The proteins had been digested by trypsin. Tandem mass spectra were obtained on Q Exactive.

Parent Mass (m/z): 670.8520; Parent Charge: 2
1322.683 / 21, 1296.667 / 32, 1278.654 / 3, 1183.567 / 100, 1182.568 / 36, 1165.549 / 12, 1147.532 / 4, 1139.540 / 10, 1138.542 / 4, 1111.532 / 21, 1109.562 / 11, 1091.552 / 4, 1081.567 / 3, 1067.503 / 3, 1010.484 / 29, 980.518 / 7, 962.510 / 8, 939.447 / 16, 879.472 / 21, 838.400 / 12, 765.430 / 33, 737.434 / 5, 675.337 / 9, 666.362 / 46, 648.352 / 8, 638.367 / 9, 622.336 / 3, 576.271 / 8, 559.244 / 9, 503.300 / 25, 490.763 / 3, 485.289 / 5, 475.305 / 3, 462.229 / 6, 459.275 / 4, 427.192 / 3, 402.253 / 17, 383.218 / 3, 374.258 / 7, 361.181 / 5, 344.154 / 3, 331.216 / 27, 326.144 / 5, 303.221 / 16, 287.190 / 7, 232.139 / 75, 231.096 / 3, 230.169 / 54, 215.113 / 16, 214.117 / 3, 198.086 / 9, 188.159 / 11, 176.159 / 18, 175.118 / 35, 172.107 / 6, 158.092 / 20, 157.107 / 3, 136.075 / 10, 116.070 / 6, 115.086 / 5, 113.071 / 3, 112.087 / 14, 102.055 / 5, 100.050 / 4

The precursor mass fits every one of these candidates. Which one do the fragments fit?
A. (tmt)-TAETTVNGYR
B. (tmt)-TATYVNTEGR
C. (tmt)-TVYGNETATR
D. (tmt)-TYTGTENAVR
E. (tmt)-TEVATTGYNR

Option: B; peptide: (tmt)-TATYVNTEGR. Matches (b and y ions) = 5 for A, 17 for B, 3 for C, 5 for D and 3 for E.

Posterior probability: 0.99
Annotation: 175.118 -> y1 | 232.139 -> y2 | 361.181 -> y3 | 462.229 -> y4 | 576.271 -> y5 | 675.337 -> y6 | 838.400 -> y7 | 939.447 -> y8 | 1010.484 -> y9 | 331.216 -> b1 | 402.253 -> b2 | 503.300 -> b3 | 666.362 -> b4 | 765.430 -> b5 | 879.472 -> b6 | 980.518 -> b7 | 1109.562 -> b8 | 157.107 -> y1-H2O | 158.092 -> y1-NH3 | 215.113 -> y2-NH3 | 344.154 -> y3-NH3 | 559.244 -> y5-NH3 | 485.289 -> b3-H2O | 648.352 -> b4-H2O | 962.510 -> b7-H2O | 1091.552 -> b8-H2O | 303.221 -> a1 | 374.258 -> a2 | 475.305 -> a3 | 638.367 -> a4 | 737.434 -> a5 | 1081.567 -> a8 | 214.117 -> internal-VN | 231.096 -> internal-TE | 102.055 -> immonium E | 112.087 -> immonium R-NH3 | 136.075 -> immonium Y | 230.169 -> tag ion